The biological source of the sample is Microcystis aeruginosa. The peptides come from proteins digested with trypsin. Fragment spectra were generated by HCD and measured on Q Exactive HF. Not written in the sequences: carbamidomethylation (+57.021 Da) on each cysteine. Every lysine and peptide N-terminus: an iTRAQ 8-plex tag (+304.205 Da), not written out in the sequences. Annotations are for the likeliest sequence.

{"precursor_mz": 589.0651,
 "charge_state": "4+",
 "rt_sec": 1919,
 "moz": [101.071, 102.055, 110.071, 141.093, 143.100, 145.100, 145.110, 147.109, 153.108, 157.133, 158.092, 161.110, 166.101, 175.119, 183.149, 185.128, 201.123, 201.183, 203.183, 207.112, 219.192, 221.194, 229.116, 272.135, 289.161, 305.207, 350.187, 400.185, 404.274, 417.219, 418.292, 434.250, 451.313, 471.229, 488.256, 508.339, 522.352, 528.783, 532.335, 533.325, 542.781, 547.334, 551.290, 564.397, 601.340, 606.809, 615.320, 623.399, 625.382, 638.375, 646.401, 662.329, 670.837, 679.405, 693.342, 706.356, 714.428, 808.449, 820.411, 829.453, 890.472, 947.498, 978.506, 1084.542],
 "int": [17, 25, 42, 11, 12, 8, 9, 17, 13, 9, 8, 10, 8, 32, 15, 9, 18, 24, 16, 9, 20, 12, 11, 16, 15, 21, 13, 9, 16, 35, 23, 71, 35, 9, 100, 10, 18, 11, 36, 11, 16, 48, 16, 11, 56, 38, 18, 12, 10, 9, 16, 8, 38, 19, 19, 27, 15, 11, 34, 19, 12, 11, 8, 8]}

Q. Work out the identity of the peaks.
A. 175.119 = y1 +R | 289.161 = y2 +N | 417.219 = y3 +Q | 488.256 = y4 +A | 601.340 = y5 +L | 714.428 = y6 +I | 829.453 = y7 +D | 434.250 = b1 +E | 547.334 = b2 +I | 646.401 = b3 +V | 890.472 = b5 +EN(deam) | 947.498 = b6 +G | 1084.542 = b7 +H | 542.781 = b7++ | 606.809 = b8++ +Q | 670.837 = b9++ +Q | 706.356 = b10++ +A | 820.411 = b12++ +LD | 158.092 = y1-NH3 | 272.135 = y2-NH3 | 471.229 = y4-NH3 | 662.329 = b9-NH3++ | 157.133 = int(AL-CO) | 185.128 = int(AL) | 201.123 = int(VE-CO) | 229.116 = int(VE) | 101.071 = imm(Q) | 102.055 = imm(E) | 110.071 = imm(H)

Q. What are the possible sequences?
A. {"EIVEN(deam)GHQQALDILAQNR": "98%"}